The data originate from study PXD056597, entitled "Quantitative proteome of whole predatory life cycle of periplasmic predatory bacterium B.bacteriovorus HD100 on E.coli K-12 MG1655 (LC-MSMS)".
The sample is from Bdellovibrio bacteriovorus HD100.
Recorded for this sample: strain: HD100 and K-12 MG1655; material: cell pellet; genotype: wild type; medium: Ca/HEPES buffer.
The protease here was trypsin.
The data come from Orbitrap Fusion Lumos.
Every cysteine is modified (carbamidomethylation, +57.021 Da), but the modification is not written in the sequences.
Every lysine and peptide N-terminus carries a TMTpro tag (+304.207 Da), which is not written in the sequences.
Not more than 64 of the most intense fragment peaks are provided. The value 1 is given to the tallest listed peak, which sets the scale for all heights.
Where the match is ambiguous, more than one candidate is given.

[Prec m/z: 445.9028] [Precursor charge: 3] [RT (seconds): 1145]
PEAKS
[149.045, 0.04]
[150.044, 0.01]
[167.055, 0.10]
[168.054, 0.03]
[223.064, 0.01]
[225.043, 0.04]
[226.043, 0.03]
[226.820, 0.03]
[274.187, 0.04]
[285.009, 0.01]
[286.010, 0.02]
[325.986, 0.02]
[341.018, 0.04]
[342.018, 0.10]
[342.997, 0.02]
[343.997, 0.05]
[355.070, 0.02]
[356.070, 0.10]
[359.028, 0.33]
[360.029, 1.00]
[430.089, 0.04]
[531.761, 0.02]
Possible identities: {"RQDENDVR": "tentative"}
Labelled peaks: 274.187 is y2 +VR, 531.761 is b6(2+)